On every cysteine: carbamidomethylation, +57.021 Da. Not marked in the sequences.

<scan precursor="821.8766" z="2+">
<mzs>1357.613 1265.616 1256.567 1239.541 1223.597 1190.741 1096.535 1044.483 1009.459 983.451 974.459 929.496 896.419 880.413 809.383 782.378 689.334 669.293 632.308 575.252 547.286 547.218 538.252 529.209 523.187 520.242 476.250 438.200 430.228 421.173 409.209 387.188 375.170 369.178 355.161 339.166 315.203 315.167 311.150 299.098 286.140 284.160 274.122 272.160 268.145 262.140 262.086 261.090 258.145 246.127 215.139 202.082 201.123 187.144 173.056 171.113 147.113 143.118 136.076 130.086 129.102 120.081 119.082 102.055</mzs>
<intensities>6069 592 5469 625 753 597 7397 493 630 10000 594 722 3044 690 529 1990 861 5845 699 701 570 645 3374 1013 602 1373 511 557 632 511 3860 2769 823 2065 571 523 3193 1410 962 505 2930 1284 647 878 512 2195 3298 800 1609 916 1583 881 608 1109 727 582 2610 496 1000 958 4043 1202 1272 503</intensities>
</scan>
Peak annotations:
147.113 y1
262.140 y2
409.209 y3
538.252 y4
669.293 y5
782.378 y6
896.419 y7
983.451 y8
1096.535 y9
1256.567 y10
1357.613 y11
173.056 b2
286.140 b3
387.188 b4
547.218 b5
974.459 b9
129.102 y1-H2O
130.086 y1-NH3
520.242 y4-H2O
1239.541 y10-NH3
369.178 b4-H2O
529.209 b5-H2O
258.145 a3
143.118 internal GI-CO
171.113 internal GI
187.144 internal IT-CO
201.123 internal LS
202.082 internal SN
215.139 internal IT
246.127 internal CL-CO
261.090 internal ME
262.086 internal TC
272.160 internal GIT
274.122 internal CL
315.167 internal LSN
375.170 internal ITC
523.187 internal MEFD
102.055 Imm-E
120.081 Imm-F
Proposed peptides:
* DGITCLSNIMEFDK [99%]
Modifications: only the fixed ones
Formula: C69H111N17O25S2
Theoretical neutral mass: 1641.7378 Da
Share of listed intensity explained: 81%

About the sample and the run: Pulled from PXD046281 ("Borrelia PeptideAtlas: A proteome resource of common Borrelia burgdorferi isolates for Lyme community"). Source species: Borreliella burgdorferi. Recorded for this sample: run type: fraction series; strain: B31-5A4; extract: total proteome, high pH reversed-phase fractionation; fraction: fraction 1.